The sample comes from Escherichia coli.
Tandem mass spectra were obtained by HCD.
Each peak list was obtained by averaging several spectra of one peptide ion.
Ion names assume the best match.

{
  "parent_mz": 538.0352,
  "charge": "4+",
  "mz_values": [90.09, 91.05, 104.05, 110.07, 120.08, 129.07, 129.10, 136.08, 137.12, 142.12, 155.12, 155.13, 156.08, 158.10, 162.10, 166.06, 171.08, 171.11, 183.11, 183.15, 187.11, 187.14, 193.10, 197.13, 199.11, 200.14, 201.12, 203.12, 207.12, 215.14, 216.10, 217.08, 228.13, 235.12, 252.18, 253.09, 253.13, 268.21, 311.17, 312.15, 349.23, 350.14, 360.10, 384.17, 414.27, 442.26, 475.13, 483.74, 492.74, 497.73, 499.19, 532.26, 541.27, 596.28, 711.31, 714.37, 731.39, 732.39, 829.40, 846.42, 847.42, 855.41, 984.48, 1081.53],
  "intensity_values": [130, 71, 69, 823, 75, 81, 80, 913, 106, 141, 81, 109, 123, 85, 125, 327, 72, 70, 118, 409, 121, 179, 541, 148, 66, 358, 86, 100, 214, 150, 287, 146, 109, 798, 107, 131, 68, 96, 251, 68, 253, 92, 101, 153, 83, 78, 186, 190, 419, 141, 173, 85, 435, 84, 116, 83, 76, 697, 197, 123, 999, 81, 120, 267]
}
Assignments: 155.13 [y1+ +K(+8.01)]; 252.18 [y2+ +P]; 349.23 [y3+ +P]; 847.42 [y7+]; 984.48 [y8+ +H]; 492.74 [y8++]; 1081.53 [y9+ +P]; 541.27 [y9++]; 215.14 [b2+ +IT]; 442.26 [b4+ +NI]; 137.12 [y1-H2O+]; 197.13 [b2-H2O+]; 311.17 [b3-H2O+]; 312.15 [b3-NH3+]; 187.14 [a2+]; 414.27 [a4+]; 499.19 [int. NGC(+58.01)R(+10.01)]; 110.07 [immonium H]
Best candidate: ITNITDVTPIPHNGC(+58.01)R(+10.01)PPK(+8.01) - fairly confident
PTMs: carboxymethylation on C15, a heavy SILAC label on R16 and a heavy SILAC label on K19 | Molecular formula: C80[13C]12H151N21[15N]6O29S | Intensity explained: 36% | Bond coverage: 8 of 18 | Residues the ladder does not order: I1-T2, N3-I4, T5-I10, N13-R16